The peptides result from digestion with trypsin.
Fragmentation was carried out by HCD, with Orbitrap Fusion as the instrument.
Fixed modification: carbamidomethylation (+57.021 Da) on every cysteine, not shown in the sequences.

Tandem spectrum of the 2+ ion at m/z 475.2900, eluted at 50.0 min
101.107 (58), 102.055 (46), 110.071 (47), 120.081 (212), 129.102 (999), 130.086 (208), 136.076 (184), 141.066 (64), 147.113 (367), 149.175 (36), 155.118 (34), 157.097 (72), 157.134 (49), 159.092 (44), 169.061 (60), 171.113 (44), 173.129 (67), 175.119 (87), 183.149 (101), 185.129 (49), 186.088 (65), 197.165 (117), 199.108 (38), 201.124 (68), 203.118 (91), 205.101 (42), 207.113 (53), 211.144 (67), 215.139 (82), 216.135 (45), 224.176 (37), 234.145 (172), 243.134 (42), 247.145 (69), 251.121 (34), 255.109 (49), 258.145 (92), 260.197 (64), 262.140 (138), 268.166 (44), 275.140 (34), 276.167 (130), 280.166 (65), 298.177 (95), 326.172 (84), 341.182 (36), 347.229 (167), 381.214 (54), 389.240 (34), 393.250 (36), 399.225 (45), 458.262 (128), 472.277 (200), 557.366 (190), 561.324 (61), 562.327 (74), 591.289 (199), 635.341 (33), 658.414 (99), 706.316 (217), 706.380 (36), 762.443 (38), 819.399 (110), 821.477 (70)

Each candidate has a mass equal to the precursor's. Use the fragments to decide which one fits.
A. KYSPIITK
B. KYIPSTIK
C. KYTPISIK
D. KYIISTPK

Answer: C, KYTPISIK.

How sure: 99%
What each peak is: 147.113: y1 | 260.197: y2 | 347.229: y3 | 557.366: y5 | 658.414: y6 | 821.477: y7 | 129.102: y1-18 | 130.086: y1-17 | 275.140: b2-17 | 101.107: a1 | 280.166: PIS-18 internal | 298.177: PIS internal | 399.225: TPIS internal | 136.076: immonium Y